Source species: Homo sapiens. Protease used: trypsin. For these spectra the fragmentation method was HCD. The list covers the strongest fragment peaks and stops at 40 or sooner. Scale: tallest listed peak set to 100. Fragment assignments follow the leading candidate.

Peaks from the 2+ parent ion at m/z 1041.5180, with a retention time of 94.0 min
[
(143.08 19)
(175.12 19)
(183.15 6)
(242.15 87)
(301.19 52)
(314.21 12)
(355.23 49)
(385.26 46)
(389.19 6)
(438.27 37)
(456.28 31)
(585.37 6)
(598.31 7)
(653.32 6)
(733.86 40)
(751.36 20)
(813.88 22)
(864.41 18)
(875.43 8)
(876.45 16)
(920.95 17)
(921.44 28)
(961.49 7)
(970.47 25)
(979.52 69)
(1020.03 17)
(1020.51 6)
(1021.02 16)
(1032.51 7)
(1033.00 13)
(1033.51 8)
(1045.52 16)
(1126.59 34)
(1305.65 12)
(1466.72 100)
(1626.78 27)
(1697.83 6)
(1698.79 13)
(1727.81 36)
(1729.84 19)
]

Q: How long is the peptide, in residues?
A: 17 residues long.

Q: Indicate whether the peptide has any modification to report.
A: Yes, as follows: carbamylation on the N-terminus, carbamidomethylation on C5 and carbamidomethylation on C12.

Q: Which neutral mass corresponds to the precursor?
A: (m/z − 1.00728) × 2 = 2081.021 Da.

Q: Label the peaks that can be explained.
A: 143.08 b1; 175.12 y1; 242.15 b2; 314.21 VIT internal; 355.23 b3; 385.26 y3; 438.27 b4-H2O; 456.28 b4; 585.37 y5; 598.31 b5-H2O; 733.86 y12 2+; 813.88 y13 2+; 864.41 y14 2+; 920.95 y15 2+; 970.47 y16 2+; 979.52 y8; 1032.51 precursor-H2O 2+; 1033.00 precursor-NH3 2+; 1126.59 y9; 1466.72 y12; 1727.81 y14

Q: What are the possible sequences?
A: {"[+43.0058]-VVITC[+57.0215]PQDFPHC[+57.0215]SIPLR": "confident, 99%"}

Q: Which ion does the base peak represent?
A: The ion at m/z 1466.72 is y12, corresponding to the last 12 residues (PQDFPHCSIPLR), charge 1+.

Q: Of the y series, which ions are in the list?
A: y1, y3, y5, y8, y9, y12, y13, y14, y15 and y16.

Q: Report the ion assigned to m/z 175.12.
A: At m/z 175.12: y1, corresponding to the last residue (R), charge 1+.